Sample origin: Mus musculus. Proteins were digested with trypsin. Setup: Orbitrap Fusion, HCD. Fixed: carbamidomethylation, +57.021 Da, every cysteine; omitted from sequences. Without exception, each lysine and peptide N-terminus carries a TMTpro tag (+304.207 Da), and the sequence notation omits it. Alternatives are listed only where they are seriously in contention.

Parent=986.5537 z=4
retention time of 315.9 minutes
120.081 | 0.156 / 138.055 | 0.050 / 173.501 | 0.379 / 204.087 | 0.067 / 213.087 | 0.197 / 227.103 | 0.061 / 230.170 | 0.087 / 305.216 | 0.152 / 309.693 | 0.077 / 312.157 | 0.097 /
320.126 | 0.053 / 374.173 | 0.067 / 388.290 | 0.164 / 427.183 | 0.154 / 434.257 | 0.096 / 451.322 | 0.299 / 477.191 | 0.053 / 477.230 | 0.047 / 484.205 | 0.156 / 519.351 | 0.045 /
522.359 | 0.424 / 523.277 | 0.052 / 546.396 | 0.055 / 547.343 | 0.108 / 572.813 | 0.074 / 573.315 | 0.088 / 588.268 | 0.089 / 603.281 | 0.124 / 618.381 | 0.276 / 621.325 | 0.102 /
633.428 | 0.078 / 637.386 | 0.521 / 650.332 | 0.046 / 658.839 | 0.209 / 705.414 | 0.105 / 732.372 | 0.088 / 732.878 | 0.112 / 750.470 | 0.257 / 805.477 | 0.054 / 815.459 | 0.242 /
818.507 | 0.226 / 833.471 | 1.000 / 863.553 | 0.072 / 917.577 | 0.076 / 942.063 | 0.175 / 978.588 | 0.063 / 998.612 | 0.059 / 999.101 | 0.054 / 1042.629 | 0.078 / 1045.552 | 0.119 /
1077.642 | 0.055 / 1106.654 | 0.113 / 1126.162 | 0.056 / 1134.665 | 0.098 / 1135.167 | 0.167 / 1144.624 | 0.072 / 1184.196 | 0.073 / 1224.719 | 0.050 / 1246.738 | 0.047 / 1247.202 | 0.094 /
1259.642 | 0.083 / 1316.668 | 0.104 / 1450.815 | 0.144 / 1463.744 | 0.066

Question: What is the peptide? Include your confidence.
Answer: ELASQPDVDGFLVGGASLKPEFVDIIN[Deamidated]AK (prob. 99%)

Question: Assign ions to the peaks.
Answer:
  120.081 Imm-F
  213.087 internal PD
  227.103 internal PE
  305.216 intact tag
  312.157 internal PDV
  320.126 internal DGF
  374.173 internal PEF
  427.183 internal PDVD
  434.257 b1
  451.322 y1
  484.205 internal PDVDG
  519.351 a2
  522.359 y2
  546.396 internal LK
  547.343 b2
  588.268 internal PEFVD
  618.381 b3
  633.428 internal SLK
  637.386 y3
  705.414 b4
  750.470 y4
  805.477 a5
  815.459 b5-18
  833.471 b5
  863.553 y5
  942.063 y11(2+)
  978.588 y6
  998.612 y12(2+)
  1045.552 b7
  1077.642 y7
  1134.665 y16(2+)
  1135.167 y16(2+) M+1
  1144.624 b8
  1184.196 y17(2+)
  1224.719 y8
  1247.202 b19(2+)
  1259.642 b9
  1316.668 b10
  1450.815 y10
  1463.744 b11